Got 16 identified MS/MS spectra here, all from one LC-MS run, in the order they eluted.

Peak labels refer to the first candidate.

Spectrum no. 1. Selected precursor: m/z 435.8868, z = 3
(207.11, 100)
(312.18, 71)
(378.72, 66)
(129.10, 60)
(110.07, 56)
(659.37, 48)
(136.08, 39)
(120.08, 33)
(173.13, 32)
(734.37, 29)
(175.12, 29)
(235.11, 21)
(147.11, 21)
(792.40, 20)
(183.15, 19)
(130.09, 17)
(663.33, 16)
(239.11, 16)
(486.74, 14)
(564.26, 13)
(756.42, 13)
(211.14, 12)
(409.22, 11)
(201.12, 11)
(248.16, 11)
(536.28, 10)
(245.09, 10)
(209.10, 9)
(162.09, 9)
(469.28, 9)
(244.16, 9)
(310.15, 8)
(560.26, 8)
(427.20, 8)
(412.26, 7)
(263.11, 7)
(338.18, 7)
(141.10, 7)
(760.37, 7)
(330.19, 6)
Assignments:
110.07 immonium H
120.08 immonium F
173.13 internal VT-28
175.12 y1
201.12 internal VT
207.11 a2
209.10 internal HA
235.11 b2
239.11 internal TH
310.15 internal THA
312.18 y2
338.18 internal VTH
409.22 internal VTHA
427.20 y3
486.74 y8^2+
536.28 y9^2+
564.26 y4
663.33 y5
734.37 y6
Top candidate: SFVTHAVHDHR
Est. probability: 0.99

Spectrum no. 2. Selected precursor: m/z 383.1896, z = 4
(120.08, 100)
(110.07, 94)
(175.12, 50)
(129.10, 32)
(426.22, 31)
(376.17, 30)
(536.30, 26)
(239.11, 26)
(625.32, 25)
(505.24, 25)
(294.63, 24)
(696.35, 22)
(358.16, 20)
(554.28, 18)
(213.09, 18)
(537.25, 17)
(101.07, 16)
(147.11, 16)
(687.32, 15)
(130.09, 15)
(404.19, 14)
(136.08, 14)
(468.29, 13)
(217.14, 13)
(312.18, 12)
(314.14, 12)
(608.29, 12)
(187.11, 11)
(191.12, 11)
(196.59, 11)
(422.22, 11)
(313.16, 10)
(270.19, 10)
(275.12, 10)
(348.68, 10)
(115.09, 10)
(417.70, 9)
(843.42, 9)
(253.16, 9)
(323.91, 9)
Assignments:
101.07 immonium Q
110.07 immonium H
120.08 immonium F
175.12 y1
213.09 internal PD
239.11 b2
275.12 internal HH
294.63 b5^2+
312.18 y2
348.68 y6^2+
358.16 b3-18
376.17 b3
417.70 b7^2+
422.22 y7^2+
426.22 y3
537.25 y4-17
554.28 y4
608.29 y5-17
625.32 y5
687.32 b6
696.35 y6
843.42 y7
Top candidate: THHPDVFAAQNHR
Est. probability: 0.99

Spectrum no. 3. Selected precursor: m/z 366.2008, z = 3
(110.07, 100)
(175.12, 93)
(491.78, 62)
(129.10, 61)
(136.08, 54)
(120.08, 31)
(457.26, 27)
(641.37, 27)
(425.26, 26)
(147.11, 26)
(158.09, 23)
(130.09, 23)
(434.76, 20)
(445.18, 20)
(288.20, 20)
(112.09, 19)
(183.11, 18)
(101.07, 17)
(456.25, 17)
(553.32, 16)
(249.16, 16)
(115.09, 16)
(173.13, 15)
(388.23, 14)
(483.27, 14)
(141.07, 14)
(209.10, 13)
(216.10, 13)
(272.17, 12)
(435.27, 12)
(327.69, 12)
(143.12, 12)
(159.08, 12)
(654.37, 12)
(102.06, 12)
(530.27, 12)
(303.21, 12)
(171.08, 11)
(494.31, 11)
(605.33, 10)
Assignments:
101.07 a1
110.07 immonium H
112.09 immonium R-17
158.09 y1-17
175.12 y1
216.10 b2
288.20 y2
327.69 y5^2+
425.26 y3
553.32 y4
654.37 y5
Top candidate: QSNLTQHLR
Est. probability: 0.99

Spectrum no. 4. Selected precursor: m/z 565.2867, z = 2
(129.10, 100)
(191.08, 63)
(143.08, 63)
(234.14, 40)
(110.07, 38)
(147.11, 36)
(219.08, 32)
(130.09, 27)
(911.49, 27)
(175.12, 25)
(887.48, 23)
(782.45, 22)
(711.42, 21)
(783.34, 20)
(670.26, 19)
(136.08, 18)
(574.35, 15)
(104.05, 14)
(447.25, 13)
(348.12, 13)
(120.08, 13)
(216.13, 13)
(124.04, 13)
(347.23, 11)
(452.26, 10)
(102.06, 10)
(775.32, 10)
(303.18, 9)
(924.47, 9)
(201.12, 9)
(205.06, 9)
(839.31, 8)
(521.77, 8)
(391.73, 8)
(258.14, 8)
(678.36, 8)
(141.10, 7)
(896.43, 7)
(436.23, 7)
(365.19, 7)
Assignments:
102.06 immonium E
104.05 immonium M
110.07 immonium H
129.10 y1-18
130.09 y1-17
147.11 y1
191.08 a2
201.12 internal LS
216.13 y2-18
219.08 b2
234.14 y2
347.23 y3
348.12 b3
365.19 internal HNI
391.73 y7^2+
436.23 internal AHNI
447.25 y8-18^2+
521.77 y9^2+
574.35 y5
670.26 b6
711.42 y6
782.45 y7
896.43 b8
911.49 y8
Top candidate: SMEAHNILSK
Est. probability: 0.99

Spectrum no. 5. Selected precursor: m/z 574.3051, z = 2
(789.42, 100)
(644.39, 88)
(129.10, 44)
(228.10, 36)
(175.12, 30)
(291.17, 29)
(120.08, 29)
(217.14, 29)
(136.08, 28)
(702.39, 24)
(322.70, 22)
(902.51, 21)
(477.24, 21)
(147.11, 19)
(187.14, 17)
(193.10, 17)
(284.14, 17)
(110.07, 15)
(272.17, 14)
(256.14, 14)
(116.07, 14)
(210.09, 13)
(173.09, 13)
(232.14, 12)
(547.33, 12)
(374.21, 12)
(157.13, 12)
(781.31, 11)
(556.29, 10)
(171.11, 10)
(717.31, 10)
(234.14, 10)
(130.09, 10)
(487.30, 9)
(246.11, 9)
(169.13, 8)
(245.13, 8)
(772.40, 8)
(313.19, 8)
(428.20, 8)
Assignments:
175.12 y1
228.10 b3-18
246.11 b3
313.19 internal LAQ
374.21 y3
487.30 y4
702.39 y6
772.40 y7-17
789.42 y7
Top candidate: GSTISQSLAQR
Est. probability: 0.99

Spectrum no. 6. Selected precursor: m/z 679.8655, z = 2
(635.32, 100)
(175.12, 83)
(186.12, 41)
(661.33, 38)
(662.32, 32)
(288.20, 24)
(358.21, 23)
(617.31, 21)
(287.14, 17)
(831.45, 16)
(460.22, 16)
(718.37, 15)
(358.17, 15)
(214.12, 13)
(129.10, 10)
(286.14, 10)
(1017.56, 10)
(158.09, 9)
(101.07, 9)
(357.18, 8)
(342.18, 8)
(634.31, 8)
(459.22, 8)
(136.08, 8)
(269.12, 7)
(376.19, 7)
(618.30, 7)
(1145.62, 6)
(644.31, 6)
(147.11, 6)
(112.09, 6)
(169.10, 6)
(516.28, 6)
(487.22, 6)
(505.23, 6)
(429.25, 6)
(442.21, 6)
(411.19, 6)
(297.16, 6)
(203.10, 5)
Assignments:
101.07 immonium Q
129.10 y1-18
147.11 y1
186.12 a2
214.12 b2
342.18 b3
357.18 internal TSAP
358.21 y3
411.19 b4-18
429.25 y4
516.28 y5
718.37 y7
831.45 y8
1017.56 y10
1145.62 y11
Top candidate: NVQSVITTSAPNK
Est. probability: 0.99

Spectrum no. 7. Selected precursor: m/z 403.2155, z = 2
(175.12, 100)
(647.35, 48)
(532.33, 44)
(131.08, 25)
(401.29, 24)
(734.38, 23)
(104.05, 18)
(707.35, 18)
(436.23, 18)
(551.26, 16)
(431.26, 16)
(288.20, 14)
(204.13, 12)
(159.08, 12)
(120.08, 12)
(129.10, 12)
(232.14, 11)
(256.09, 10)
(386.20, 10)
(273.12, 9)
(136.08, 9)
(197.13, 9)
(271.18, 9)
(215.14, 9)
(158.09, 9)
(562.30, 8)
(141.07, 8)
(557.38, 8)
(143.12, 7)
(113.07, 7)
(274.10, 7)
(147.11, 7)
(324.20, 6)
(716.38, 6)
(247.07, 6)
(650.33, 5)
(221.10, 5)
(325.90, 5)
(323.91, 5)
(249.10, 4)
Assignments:
104.05 immonium M
131.08 a2
141.07 b2-18
158.09 y1-17
159.08 b2
175.12 y1
247.07 internal DM
256.09 b3-18
271.18 y2-17
274.10 b3
288.20 y2
401.29 y3
532.33 y4
647.35 y5
716.38 y6-18
734.38 y6
Top candidate: ASDMLIR
Est. probability: 0.99

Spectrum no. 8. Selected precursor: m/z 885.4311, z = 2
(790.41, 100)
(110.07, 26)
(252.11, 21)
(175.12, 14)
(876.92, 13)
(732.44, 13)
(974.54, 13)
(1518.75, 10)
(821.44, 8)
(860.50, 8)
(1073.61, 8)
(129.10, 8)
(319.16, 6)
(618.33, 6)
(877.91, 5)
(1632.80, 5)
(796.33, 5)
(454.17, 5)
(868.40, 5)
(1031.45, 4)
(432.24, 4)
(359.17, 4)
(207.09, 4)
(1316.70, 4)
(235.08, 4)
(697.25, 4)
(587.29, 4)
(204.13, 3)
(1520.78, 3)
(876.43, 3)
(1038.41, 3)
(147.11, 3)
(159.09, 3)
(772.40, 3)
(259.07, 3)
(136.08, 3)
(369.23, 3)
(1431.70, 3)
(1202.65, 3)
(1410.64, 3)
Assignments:
110.07 immonium H
136.08 immonium Y
175.12 y1
235.08 b2-17
252.11 b2
454.17 b4
697.25 b6
732.44 y6
796.33 b7
860.50 y8
876.43 precursor-18^2+
876.92 precursor-17^2+
974.54 y9
1038.41 b10
1073.61 y10
1202.65 y11
1316.70 y12
1518.75 y14
1632.80 y15
Top candidate: HNSDNEVNGAPVYVVR
Est. probability: 0.99

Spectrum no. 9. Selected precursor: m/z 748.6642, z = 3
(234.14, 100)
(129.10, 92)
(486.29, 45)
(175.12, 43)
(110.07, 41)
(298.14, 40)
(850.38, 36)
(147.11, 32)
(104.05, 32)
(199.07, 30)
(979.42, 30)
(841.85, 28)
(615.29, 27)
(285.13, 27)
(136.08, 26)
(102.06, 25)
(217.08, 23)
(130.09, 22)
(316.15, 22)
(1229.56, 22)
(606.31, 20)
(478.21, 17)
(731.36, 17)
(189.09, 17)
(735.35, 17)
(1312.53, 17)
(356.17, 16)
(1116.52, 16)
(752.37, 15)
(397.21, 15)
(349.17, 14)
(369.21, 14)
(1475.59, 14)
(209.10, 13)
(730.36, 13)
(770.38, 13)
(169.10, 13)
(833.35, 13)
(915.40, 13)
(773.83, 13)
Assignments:
102.06 a1
104.05 immonium M
110.07 immonium H
129.10 y1-18
130.09 y1-17
136.08 immonium Y
147.11 y1
189.09 a2
199.07 b2-18
209.10 internal HA
217.08 b2
234.14 y2
285.13 internal FH
298.14 b3-18
316.15 b3
349.17 y3
356.17 internal FHA
397.21 b4-18
478.21 y4
606.31 y5
735.35 y6
752.37 b7-18
770.38 b7
833.35 y7-17
841.85 y15^2+
850.38 y7
915.40 y16^2+
979.42 y8
1116.52 b11-18
Top candidate: ESVVFHAYGGSMEDEKEDSK
Est. probability: 0.99

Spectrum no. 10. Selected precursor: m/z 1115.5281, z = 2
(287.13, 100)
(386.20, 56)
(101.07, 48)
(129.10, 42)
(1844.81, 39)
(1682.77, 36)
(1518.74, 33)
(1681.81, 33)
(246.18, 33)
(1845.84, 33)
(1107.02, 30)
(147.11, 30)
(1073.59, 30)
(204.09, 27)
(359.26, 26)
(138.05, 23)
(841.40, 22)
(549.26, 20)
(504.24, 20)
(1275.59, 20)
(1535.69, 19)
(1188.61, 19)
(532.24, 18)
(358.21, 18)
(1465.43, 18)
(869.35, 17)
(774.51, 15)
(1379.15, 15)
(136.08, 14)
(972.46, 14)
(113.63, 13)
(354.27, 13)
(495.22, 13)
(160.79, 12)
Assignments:
101.07 immonium Q
129.10 y1-18
136.08 immonium Y
147.11 y1
246.18 y2
287.13 b3
358.21 a4
359.26 y3
386.20 b4
532.24 b5-17
549.26 b5
841.40 y15^2+
972.46 y17^2+
1073.59 y10
1107.02 precursor-17^2+
1188.61 y11
1518.74 y14
1681.81 y15
Top candidate: TGQVYYNTDDEREGGSVLVK
Est. probability: 0.90

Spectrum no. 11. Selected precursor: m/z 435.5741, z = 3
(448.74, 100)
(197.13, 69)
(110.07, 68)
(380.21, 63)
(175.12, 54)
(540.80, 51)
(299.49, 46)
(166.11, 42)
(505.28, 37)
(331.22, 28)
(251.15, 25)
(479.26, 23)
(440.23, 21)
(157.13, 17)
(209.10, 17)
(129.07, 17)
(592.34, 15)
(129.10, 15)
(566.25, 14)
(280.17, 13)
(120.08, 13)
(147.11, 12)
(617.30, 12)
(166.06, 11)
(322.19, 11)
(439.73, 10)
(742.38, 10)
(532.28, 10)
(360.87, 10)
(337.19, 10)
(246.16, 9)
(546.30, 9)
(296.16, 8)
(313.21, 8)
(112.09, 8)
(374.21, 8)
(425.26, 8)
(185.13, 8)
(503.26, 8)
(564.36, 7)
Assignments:
110.07 immonium H
112.09 immonium R-17
157.13 internal IA-28
166.11 y2^2+
175.12 y1
185.13 internal IA
197.13 a2
209.10 internal HA
280.17 y4^2+
296.16 b3
313.21 y2-18
322.19 internal ALH
331.22 y2
337.19 y8^3+
360.87 y9^3+
380.21 y6^2+
439.73 y7-18^2+
440.23 y7-17^2+
448.74 y7^2+
505.28 y8^2+
532.28 y9-17^2+
540.80 y9^2+
546.30 b5
742.38 y6-17
Top candidate: [Gln->pyro-Glu]-QIALHAELDRR
Est. probability: 0.99
Probable second peptide in the scan: IHIDLPNEQAR/3 at m/z 435.90, with y2 246.16, b2 251.15, y3 374.21, b4 479.26, y4 503.26, b5 592.34, y5 617.30

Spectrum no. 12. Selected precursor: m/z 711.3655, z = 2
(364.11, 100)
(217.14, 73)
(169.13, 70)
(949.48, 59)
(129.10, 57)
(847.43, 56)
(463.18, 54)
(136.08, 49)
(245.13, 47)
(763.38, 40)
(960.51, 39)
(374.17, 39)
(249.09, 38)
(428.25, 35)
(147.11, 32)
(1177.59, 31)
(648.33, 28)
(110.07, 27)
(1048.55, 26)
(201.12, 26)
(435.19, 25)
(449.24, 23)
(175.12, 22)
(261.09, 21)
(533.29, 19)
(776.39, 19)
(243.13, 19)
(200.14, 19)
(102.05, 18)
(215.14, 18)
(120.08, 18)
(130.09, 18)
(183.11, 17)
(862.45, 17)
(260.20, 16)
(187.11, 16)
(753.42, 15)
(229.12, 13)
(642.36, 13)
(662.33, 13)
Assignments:
102.05 immonium E
129.10 y1-18
130.09 y1-17
147.11 y1
217.14 a2
245.13 b2
260.20 y2
374.17 b3
428.25 y4-18
533.29 y5
662.33 y6
763.38 y7
862.45 y8
949.48 y9
1048.55 y10
1177.59 y11
Top candidate: LMEVSVTESGEIK
Est. probability: 0.99

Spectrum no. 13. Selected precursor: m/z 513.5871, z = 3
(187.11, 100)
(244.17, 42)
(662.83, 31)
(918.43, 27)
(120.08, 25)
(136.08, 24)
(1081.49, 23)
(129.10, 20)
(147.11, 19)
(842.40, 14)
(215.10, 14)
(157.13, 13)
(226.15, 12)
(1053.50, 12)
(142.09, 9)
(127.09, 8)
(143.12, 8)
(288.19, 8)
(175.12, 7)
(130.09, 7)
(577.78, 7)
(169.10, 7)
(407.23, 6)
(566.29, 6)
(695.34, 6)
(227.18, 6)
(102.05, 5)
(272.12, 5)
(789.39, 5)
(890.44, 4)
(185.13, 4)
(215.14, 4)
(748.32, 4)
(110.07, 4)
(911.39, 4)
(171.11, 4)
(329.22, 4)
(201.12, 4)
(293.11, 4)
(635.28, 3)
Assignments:
102.05 immonium E
120.08 immonium F
129.10 y1-18
130.09 y1-17
136.08 immonium Y
143.12 internal GL-28
147.11 y1
157.13 internal LA-28
171.11 internal GL
185.13 internal LA
187.11 a2
215.10 b2
226.15 y2-18
244.17 y2
272.12 b3
293.11 internal EY
407.23 y3
577.78 y9^2+
662.83 y11^2+
Top candidate: DVGLADRFEEYPK
Est. probability: 0.99

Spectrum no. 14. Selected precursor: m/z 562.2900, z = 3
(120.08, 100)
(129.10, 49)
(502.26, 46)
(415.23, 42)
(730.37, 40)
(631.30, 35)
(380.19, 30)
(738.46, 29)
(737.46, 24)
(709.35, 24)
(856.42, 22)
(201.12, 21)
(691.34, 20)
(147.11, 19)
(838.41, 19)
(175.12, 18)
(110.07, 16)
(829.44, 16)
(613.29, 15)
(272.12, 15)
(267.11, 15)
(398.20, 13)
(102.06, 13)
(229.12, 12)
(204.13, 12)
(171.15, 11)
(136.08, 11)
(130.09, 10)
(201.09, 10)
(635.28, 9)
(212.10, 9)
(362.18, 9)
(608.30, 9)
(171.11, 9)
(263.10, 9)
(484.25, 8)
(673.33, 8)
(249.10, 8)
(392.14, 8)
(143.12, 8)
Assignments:
102.06 a1
110.07 immonium H
120.08 immonium F
129.10 y1-18
130.09 y1-17
147.11 y1
201.12 internal ID-28
204.13 y2
212.10 internal PN
229.12 internal ID
249.10 b2-18
267.11 b2
362.18 b3-18
380.19 b3
398.20 y4-17
415.23 y4
484.25 y5-18
502.26 y5
608.30 b5
613.29 y6-18
631.30 y6
691.34 b6-18
709.35 b6
730.37 y7
829.44 y8
838.41 b7-18
856.42 b7
Top candidate: EHIIDTFVVESPNGK
Est. probability: 0.99

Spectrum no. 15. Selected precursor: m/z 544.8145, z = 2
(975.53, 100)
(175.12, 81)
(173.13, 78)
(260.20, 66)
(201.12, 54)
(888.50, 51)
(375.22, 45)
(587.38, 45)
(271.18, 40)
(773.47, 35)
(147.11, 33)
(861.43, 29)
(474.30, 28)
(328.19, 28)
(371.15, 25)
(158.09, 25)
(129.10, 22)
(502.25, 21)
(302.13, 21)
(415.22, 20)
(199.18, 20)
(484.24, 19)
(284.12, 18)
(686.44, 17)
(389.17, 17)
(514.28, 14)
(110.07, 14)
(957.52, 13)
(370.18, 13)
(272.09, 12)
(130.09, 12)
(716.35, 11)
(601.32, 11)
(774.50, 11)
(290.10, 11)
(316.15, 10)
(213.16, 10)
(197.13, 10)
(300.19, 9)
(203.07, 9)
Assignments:
129.10 y1-18
130.09 y1-17
147.11 y1
173.13 a2
201.12 b2
203.07 internal SD
213.16 internal VL
260.20 y2
272.09 internal SDS-18
284.12 internal DSV-18
290.10 internal SDS
300.19 internal SVL
302.13 internal DSV
316.15 b3
328.19 internal LVD
375.22 y3
389.17 internal SDSV
415.22 internal DSVL
484.24 b5-18
502.25 b5
587.38 y5
686.44 y6
773.47 y7
888.50 y8
957.52 y9-18
975.53 y9
Top candidate: ISDSVLVDIK
Est. probability: 0.99

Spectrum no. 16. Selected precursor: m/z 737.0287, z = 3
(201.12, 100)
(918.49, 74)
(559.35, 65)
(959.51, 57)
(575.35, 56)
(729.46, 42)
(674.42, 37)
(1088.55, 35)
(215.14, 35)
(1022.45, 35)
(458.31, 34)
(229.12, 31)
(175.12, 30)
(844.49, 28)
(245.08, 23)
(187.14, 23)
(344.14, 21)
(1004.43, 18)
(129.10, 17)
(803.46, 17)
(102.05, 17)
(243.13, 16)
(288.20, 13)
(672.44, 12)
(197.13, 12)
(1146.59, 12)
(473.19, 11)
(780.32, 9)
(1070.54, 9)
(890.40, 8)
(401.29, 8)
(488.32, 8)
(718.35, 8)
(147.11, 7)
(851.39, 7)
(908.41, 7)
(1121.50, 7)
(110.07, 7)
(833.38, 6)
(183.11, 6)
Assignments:
102.05 a1
110.07 immonium H
175.12 y1
201.12 internal LD-28
215.14 a2
229.12 internal LD
243.13 b2
245.08 internal ED
288.20 y2
344.14 internal VED
401.29 y3
458.31 y4
559.35 y5
672.44 y6
718.35 b6-18
729.46 y7
833.38 b7-18
844.49 y8
851.39 b7
890.40 b8-18
908.41 b8
959.51 y9
1004.43 b9-18
1022.45 b9
1070.54 y10-18
1088.55 y10
Top candidate: EILDHQDGNVEDDGLTGLLR
Est. probability: 0.99

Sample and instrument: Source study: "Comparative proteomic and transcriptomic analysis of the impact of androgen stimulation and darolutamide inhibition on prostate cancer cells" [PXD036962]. The material is from Homo sapiens. The sample: strain: VCaP; material: prostate cancer cell line. Proteolysis was carried out with trypsin. Measured on Q Exactive Plus (HCD).